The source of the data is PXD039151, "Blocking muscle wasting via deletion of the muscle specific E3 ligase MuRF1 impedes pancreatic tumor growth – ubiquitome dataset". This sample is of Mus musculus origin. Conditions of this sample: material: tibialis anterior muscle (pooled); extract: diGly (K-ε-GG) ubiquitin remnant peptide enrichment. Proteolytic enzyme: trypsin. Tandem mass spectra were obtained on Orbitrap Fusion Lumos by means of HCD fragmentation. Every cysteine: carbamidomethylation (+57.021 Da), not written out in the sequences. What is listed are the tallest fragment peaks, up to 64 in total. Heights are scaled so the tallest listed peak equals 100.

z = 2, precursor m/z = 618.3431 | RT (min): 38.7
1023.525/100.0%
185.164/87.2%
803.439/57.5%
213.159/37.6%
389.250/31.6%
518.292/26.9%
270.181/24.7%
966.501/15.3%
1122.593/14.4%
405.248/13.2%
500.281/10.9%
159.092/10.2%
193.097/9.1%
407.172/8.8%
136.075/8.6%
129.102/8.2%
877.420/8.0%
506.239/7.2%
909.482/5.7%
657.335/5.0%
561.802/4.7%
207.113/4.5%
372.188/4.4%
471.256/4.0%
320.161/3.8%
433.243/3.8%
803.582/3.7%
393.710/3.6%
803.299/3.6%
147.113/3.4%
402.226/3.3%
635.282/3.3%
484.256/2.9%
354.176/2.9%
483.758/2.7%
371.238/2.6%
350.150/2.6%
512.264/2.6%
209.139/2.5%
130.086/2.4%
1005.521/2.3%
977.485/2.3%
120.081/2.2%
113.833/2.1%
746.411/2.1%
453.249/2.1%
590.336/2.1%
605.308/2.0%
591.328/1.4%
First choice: IVGYWVEK[GG]K (prob. 99%)
PTMs: a diglycine remnant of ubiquitin on K8
Intensity explained: 90%
Bond coverage: 7 of 8
From protein: Titin (Ttn, A2ASS6)
Species: Mus musculus
Observed mass: 1234.672 Da
Residues the ladder does not order: W5-V6
Annotated peaks:
129.102 → y1-H2O
130.086 → y1-NH3
136.075 → Imm-Y
147.113 → y1
159.092 → Imm-W
185.164 → a2
213.159 → b2
270.181 → b3
320.161 → internal VGY
350.150 → internal YW
354.176 → internal EK[GG]-H2O
371.238 → y2-H2O
372.188 → internal EK[GG]
389.250 → y2
393.710 → y5-NH3++
402.226 → y5++
405.248 → a4
407.172 → internal GYW
433.243 → b4
471.256 → internal VEK[GG]
483.758 → y6++
484.256 → y6++ M+1
500.281 → y3-H2O
506.239 → internal VGYW
512.264 → y7++
518.292 → y3
561.802 → y8++
657.335 → internal WVEK[GG]
803.439 → y5
966.501 → y6
1005.521 → y7-H2O
1023.525 → y7
1122.593 → y8